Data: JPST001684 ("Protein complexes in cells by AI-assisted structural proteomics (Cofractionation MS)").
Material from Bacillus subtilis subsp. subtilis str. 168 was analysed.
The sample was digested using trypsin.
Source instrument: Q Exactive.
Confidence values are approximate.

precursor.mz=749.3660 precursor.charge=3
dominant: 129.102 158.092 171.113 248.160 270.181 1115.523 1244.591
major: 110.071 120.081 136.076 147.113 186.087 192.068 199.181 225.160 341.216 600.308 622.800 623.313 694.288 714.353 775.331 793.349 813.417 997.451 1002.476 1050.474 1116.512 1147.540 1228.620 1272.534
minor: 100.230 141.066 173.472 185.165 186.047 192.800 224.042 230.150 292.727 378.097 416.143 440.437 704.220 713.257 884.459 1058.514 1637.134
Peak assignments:
y1	147.113
y2	248.160
y6	694.288
y7	793.349
y10	1050.474
y11	1147.540
y12	1244.591
y12^2	622.800
b2	186.087
b4	416.143
b7	775.331
b9	1002.476
y1-H2O	129.102
y2-H2O	230.150
a2	158.092
int DDM[Oxidation]	378.097
Call: NADDM[Oxidation]VIKVPPGTVVTDDDTK
Assignment confidence: 99%
Modified residues: oxidation on M5 | Chemical formula: C94H156N24O37S | Monoisotopic mass: 2245.0784 Da | Bonds covered: 10 of 20 | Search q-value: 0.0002 | From protein: GTPase Obg (obg, P20964) | Taxon: Bacillus subtilis | Stretches of unproven order: N1-A2, M5-I7, K8-V9, G12-V14, T16-D19